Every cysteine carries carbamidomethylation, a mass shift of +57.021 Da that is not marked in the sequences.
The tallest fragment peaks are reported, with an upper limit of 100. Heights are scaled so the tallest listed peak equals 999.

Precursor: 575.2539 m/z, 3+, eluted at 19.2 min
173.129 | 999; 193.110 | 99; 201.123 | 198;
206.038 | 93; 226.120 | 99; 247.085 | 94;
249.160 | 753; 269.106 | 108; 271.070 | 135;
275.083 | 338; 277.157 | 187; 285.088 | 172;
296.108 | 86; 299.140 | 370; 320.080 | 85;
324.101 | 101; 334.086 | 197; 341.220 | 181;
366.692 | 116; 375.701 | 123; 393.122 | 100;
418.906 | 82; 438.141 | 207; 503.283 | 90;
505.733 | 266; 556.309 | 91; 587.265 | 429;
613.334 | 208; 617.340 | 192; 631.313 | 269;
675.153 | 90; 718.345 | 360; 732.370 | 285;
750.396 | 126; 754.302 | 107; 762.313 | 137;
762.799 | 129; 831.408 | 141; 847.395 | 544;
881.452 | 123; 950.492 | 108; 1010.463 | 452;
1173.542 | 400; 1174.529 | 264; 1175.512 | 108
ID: NCYIYYDDNNNKK (near certain)
Calculated monoisotopic mass: 1722.7308 Da
Intensity explained: 28%
Bonds covered: 6 of 12
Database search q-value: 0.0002
Precursor neutral mass: 1722.740 Da
Order not fixed by the main ion series: N1-C2, Y3-I4, N9-K13
Fragment annotation:
617.340  y5
732.370  y6
366.692  y6++
847.395  y7
1010.463  y8
505.733  y8++
587.265  y9++
275.083  b2
247.085  a2

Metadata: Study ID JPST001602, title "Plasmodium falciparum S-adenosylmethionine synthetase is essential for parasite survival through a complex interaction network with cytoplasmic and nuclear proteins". The proteins underwent trypsin digestion. The fragments were produced by HCD.